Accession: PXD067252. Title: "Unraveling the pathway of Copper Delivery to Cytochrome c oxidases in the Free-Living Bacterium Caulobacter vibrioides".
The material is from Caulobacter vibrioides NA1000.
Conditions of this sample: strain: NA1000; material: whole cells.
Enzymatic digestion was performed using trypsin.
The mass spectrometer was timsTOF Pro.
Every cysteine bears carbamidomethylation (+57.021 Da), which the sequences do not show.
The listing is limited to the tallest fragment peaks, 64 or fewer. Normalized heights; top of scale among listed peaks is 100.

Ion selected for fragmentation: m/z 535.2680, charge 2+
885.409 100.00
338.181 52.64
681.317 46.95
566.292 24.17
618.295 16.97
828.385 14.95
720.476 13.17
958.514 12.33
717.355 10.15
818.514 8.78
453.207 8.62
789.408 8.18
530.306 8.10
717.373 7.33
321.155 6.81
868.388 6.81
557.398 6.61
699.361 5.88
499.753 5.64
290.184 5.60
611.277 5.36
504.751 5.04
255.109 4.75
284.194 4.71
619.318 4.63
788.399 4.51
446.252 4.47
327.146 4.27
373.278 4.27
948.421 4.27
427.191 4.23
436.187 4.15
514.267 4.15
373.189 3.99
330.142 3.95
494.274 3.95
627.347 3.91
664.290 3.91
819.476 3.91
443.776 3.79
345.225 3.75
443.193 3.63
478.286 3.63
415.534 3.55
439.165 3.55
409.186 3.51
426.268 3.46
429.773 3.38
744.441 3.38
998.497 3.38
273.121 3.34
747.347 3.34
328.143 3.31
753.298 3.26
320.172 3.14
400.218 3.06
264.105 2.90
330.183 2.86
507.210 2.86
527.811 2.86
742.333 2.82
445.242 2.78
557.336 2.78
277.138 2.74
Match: ALGFDIDYR
Certainty: 0.99
Other possibilities: none found
Modifications: none
Theoretical neutral mass: 1068.5240 Da
Share of listed intensity explained: 52%
Bonds covered: 7 of 8
Protein: NYN domain protein (CCNA_01619, A0A0H3C8E5)
Annotated peaks: 320.172 (y2-H2O); 321.155 (y2-NH3); 338.181 (y2); 453.207 (y3); 499.753 (y8(2+)); 507.210 (int(DIDY)); 566.292 (y4); 664.290 (y5-NH3); 681.317 (y5); 828.385 (y6); 868.388 (y7-NH3); 885.409 (y7); 998.497 (y8)